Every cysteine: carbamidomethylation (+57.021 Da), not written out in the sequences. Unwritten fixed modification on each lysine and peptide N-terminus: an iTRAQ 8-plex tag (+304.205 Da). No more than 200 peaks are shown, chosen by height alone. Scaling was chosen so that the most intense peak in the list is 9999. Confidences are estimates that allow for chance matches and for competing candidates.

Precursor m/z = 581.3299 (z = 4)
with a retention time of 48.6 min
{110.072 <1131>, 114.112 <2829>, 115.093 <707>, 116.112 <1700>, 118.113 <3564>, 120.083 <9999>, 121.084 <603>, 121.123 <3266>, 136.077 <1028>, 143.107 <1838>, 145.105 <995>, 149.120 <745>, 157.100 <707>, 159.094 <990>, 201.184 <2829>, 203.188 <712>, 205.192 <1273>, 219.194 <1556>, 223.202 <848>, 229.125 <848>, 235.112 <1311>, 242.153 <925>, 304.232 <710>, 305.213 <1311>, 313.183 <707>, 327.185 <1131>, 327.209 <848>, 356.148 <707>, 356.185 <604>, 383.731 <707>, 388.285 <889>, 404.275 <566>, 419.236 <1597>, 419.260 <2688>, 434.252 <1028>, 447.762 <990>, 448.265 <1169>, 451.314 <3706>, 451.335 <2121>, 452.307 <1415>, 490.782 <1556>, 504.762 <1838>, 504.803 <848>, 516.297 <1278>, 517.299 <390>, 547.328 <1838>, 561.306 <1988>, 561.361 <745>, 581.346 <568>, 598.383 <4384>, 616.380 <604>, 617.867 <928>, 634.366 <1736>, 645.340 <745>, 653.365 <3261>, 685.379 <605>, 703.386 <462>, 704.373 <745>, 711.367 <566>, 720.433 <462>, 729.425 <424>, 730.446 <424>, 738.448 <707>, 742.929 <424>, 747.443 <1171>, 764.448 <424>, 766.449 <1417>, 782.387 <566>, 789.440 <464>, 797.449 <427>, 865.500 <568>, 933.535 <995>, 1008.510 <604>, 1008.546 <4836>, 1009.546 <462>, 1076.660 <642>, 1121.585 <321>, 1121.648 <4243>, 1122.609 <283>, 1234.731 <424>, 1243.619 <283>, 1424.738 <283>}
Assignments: y1 +K 451.314; y2 +F 598.383; b1 +N 419.260; b3 +PH 653.365; b3(2+) 327.185; b4 +L 766.449; b4(2+) 383.731; b5(2+) +Q 447.762; b6 +N 1008.546; b7 +L 1121.648; b8 +L 1234.731; b8(2+) 617.867; b11(2+) +LDD 789.440; imm(H) 110.072; intact tag 305.213; reporter 114.112; reporter 116.112; reporter 118.113; b6 M+1 1009.546
Top candidate: NPHLQNLLLDDFFK (confidence 99%)
Precursor error: -3.8 ppm
Bond coverage: 10 of 13
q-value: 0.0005
Protein match: 6-phosphogluconate dehydrogenase, decarboxylating (PGD, A0ABI8A0Y7)
Protein positions: 383-396
Observed mass: 2321.290 Da
Residues the ladder does not order: P2-H3, L9-D11

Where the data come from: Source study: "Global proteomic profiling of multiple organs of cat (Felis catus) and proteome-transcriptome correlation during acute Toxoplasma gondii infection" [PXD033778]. Origin (species): Felis catus. Digestion: trypsin. The instrument was TripleTOF 5600.